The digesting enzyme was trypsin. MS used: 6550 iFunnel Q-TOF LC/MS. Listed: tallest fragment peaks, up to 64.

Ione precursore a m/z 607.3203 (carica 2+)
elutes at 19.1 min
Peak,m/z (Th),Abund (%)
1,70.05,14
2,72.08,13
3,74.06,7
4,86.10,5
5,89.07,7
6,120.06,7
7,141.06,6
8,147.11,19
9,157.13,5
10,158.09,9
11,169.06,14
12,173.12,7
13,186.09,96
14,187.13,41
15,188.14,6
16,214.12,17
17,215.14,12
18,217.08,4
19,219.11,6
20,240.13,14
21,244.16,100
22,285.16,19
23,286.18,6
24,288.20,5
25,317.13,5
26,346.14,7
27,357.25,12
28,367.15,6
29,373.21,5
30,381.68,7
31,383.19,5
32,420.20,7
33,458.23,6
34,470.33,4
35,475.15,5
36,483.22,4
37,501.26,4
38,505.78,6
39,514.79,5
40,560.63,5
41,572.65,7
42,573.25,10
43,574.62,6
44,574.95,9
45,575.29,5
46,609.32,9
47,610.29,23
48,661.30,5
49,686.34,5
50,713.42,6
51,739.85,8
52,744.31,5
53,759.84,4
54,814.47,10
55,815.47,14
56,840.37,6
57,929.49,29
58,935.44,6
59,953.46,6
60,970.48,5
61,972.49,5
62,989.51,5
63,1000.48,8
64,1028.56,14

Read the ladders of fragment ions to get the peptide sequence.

The 2+ precursor at m/z 607.3203 corresponds to a neutral mass of 1212.626 Da.

y series, C-terminal residue first, counted from water plus a proton (19.018):
y1 147.11: +128.09 = K
y2 244.16: +97.05 = P
y3 357.25: +113.09 = L/I
y4 470.33: +113.08 = L/I
y6 713.42: +243.09 = possibly D + Q, or E + N, or G + W (order not shown)
y7 814.47: +101.05 = T
y8 929.49: +115.02 = D
y9 1028.56: +99.07 = V
Remaining mass between the last y ion and MH+: 185.07 = possibly A + N, or G + Q (order not shown)

b-ion series, N-terminus onward, starting at 1.007 (a proton):
b? 285.16: +284.15 = possibly Q + R (order not shown)
b? 744.31: +459.15 = a gap (residues unknown)
b? 970.48: +226.17 = tentatively L/I + L/I
Interval from the last b ion to the full peptide (MH+ less H2O): 225.14 = possibly K + P (order not shown)

Result: [185.07 Da]VDT[243.09 Da]LLPK, incomplete where a mass is shown. I and L are not distinguished.

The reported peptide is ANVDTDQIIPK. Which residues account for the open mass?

185.07 = AN (calculated 185.080)
243.09 = DQ (calculated 243.086)
Peptide mass: 1212.635 Da (calculated).

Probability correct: 0.99
Assigned peaks:
m/z 72.08: V immonium
m/z 74.06: T immonium
m/z 86.10: L/I immonium
m/z 147.11: y1+
m/z 158.09: a2+
m/z 169.06: b2-NH3+
m/z 244.16: y2+
m/z 285.16: b3+
m/z 357.25: y3+
m/z 458.23: int. TDQI
m/z 470.33: y4+
m/z 483.22: b5-H2O+
m/z 505.78: y9-H2O++
m/z 514.79: y9++
m/z 713.42: y6+
m/z 744.31: b7+
m/z 814.47: y7+
m/z 840.37: b8-NH3+
m/z 929.49: y8+
m/z 953.46: b9-NH3+
m/z 970.48: b9+
m/z 1028.56: y9+